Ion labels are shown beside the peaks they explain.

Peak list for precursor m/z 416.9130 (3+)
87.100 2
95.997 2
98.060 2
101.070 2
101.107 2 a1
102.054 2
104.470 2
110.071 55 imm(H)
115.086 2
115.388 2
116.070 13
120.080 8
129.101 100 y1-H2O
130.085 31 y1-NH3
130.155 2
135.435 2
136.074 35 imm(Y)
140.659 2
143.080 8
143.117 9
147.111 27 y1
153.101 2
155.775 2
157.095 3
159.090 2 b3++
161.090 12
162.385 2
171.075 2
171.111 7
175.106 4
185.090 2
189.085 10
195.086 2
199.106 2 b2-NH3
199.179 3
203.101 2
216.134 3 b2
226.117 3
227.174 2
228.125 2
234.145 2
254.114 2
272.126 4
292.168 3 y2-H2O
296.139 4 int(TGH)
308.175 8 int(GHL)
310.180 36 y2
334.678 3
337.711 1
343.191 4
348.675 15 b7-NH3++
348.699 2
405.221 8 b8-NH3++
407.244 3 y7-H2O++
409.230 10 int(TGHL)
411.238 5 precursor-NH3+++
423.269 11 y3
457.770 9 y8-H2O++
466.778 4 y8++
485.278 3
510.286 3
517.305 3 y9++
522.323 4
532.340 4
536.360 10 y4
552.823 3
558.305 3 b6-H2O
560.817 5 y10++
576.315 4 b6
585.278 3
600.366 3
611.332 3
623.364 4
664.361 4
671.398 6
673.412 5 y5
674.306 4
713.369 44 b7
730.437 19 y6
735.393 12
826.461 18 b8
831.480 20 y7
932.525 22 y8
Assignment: KSTTTGHLIYK 0.99
Calculated mass: 1247.6874 Da
Precursor error: +23.8 ppm
Matched intensity: 73%
Precursor neutral mass: 1247.717 Da

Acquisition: Sample: Homo sapiens. Sample conditions: material: leukemic blasts; clinical group: acute myeloid leukemia; extract: MHC class I peptides. Protease treatment was omitted before the peptides were measured. The data come from Q Exactive HF.